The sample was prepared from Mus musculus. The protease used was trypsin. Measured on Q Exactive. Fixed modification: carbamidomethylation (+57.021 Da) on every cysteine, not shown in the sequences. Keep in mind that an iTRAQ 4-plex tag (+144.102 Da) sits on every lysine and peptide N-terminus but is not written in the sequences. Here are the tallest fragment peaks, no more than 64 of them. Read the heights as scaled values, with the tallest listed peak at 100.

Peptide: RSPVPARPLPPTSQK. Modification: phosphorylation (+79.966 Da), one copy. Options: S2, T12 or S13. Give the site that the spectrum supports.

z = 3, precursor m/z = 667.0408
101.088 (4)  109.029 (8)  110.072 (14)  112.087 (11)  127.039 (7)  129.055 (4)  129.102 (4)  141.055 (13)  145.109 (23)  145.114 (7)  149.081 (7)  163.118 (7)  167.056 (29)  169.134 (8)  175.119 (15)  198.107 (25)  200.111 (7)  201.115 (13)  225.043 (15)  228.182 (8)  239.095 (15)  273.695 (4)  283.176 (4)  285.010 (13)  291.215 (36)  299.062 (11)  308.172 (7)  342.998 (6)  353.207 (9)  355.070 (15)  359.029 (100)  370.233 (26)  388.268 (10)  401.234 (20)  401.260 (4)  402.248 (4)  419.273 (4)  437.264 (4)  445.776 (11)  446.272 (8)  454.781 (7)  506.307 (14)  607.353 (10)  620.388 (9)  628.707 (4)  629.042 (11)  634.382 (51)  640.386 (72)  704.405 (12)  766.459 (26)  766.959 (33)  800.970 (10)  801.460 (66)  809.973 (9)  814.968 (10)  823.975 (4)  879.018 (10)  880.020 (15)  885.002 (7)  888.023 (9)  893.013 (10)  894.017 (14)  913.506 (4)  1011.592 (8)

Localization to S2 is in line with y6²⁺ at 401.234, y13²⁺ at 766.459 and y6 at 801.460; localization to T12 is not. What is seen for y6²⁺ at 401.234, y13²⁺ at 766.459 and y6 at 801.460 fits S2 and does not fit S13. With the modification at S2, the peptide reads RS[Phospho]PVPARPLPPTSQK.

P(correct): 99%
Explained peaks: 112.087: immonium R-NH3, 145.109: whole tag, 291.215: y1, 370.233: b2-H3PO4, 401.234: y6²⁺, 401.260: y2-H2O, 402.248: y2-NH3, 419.273: y2, 445.776: b7-H3PO4²⁺, 506.307: y3, 607.353: y4, 634.382: precursor-H3PO4³⁺, 704.405: y5, 766.459: y13²⁺, 766.959: y13²⁺ isotope, 800.970: y14-H3PO4²⁺, 801.460: y6, 1011.592: y8